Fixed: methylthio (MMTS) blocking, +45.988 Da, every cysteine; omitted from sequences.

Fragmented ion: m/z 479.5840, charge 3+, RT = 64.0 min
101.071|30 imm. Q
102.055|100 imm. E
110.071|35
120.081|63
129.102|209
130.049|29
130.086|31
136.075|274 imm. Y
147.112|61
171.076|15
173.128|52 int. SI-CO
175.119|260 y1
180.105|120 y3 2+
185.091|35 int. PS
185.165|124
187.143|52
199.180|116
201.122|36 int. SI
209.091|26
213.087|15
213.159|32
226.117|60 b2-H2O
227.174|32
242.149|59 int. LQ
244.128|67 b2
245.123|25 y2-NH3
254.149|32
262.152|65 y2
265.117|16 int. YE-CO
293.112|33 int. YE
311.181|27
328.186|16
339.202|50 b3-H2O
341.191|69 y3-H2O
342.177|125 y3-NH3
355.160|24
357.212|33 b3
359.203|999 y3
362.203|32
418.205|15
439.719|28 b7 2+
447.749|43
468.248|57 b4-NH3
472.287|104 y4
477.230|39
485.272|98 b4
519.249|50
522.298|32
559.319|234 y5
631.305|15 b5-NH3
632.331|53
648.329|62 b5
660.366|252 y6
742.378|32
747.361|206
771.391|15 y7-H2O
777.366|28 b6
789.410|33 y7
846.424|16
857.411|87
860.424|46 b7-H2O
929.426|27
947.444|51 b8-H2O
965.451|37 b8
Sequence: DKLQYETSIPSR (confidence 98%)
Monoisotopic mass: 1435.7307 Da
Precursor mass error: -0.4 ppm
Intensity explained: 69%
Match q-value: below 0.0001
Source protein: Arrestin-related trafficking adapter 5 (ART5, P53244)
Taxon: Saccharomyces cerevisiae

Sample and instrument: Source organism: Saccharomyces cerevisiae. Sample conditions: material: whole cell lysate, affinity pulldown eluate; medium: YPD; time: mid-exponential phase. enzyme=trypsin. The data come from Q Exactive.